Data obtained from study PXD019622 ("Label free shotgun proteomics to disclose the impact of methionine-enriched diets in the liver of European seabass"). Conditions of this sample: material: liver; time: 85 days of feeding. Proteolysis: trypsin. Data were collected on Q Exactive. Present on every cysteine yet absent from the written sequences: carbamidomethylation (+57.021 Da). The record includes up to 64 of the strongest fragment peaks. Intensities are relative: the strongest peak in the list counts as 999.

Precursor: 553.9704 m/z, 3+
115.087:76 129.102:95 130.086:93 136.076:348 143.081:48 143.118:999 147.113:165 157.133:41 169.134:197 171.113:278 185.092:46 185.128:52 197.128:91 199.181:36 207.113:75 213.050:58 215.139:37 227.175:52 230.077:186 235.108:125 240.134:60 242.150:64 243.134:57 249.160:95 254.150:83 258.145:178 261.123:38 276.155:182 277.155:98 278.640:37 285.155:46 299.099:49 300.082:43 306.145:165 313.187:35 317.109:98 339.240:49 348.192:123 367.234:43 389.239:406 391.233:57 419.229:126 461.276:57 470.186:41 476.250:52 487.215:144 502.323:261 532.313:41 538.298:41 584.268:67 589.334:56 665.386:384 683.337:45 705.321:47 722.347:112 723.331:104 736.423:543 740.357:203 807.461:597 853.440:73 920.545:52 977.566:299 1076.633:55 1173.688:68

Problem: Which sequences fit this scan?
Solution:
  GLNDSPVGLAAYILEK: confident, 99%

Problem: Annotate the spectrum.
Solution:
  115.087 AA-CO internal
  129.102 y1-H2O
  130.086 y1-NH3
  136.076 Y immonium
  143.081 AA internal
  143.118 a2
  147.113 y1
  157.133 LA-CO internal
  169.134 PV-CO internal
  171.113 b2
  185.092 SP internal
  185.128 LA internal
  197.128 PV internal
  199.181 IL-CO internal
  207.113 AY-CO internal
  215.139 LE-CO internal
  227.175 IL internal
  230.077 ND internal
  235.108 AY internal
  242.150 GLA internal
  243.134 LE internal
  249.160 YI-CO internal
  254.150 PVG internal
  258.145 y2-H2O
  276.155 y2
  277.155 YI internal
  285.155 b3
  299.099 NDS-H2O internal
  306.145 AAY internal
  313.187 GLAA internal
  317.109 NDS internal
  348.192 AYI internal
  367.234 PVGL internal
  389.239 y3
  419.229 LAAY internal
  461.276 AYIL internal
  470.186 b5-NH3
  487.215 b5
  502.323 y4
  584.268 b6
  665.386 y5
  683.337 b7
  722.347 b8-H2O
  723.331 b8-NH3
  736.423 y6
  740.357 b8
  807.461 y7
  853.440 b9
  920.545 y8
  977.566 y9
  1076.633 y10
  1173.688 y11

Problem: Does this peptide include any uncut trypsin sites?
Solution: The peptide contains none.

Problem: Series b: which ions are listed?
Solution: b2, b3, b5, b6, b7, b8 and b9.

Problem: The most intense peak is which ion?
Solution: The identity of the m/z 143.118 peak is a2: the first 2 residues (GL), charge 1+, minus CO.

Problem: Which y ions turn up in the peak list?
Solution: y1, y2, y3, y4, y5, y6, y7, y8, y9, y10 and y11.